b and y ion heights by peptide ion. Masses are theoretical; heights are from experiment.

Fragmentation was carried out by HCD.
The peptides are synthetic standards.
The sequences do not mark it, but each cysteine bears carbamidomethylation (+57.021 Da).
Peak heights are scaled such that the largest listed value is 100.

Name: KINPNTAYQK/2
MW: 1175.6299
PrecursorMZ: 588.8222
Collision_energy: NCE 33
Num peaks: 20
147.1128 22 y1
242.1863 10 b2
275.1714 15 y2
334.6899 6 b6^2
356.2292 18 b3
370.2085 2 b7^2
411.2112 9 y7^2
438.2347 23 y3
468.2327 4 y8^2
509.2718 12 y4
567.3250 3 b5
610.3195 12 y5
668.3726 7 b6
724.3624 11 y6
739.4097 31 b7
821.4152 100 y7
902.4730 23 b8
935.4581 85 y8
1030.5316 10 b9
1048.5422 29 y9

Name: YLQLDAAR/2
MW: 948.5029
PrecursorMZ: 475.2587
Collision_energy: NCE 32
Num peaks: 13
175.1190 16 y1
216.6137 1 y4^2
246.1561 8 y2
273.1557 1 y5^2
277.1547 17 b2
317.1932 45 y3
337.1850 2 y6^2
393.7271 1 y7^2
405.2133 7 b3
432.2201 40 y4
545.3042 64 y5
673.3628 100 y6
786.4468 17 y7

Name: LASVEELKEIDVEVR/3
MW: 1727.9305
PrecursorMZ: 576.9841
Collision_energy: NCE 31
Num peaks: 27
175.1190 6 y1
185.1284 30 b2
272.1605 6 b3
274.1874 12 y2
371.2289 1 b4
403.2299 6 y3
494.2771 3 y8^2
500.2715 3 b5
502.2984 15 y4
550.8192 5 y9^2
614.3270 1 b11^2
615.3405 6 y10^2
617.3253 18 y5
629.3141 2 b6
679.8618 32 y11^2
728.3825 3 b13^2
729.3959 14 y12^2
730.4094 11 y6
742.3981 2 b7
772.9119 100 y13^2
777.9167 2 b14^2
808.4305 51 y14^2
859.4520 15 y7
987.5469 12 y8
999.5357 3 b9
1100.6310 4 y9
1229.6736 2 y10

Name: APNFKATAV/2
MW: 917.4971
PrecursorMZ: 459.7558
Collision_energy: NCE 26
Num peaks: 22
118.0863 19 y1
169.0972 10 b2
189.1234 16 y2
279.6554 1 b5^2
283.1401 2 b3
290.1711 1 y3
315.1739 1 b6^2
318.6894 1 y6^2
361.2082 1 y4
365.6978 7 b7^2
375.7109 1 y7^2
401.2163 4 b8^2
424.2372 100 y8^2
430.2085 2 b4
489.3031 6 y5
558.3035 3 b5
629.3406 5 b6
636.3715 10 y6
730.3882 11 b7
750.4145 25 y7
801.4254 13 b8
847.4672 4 y8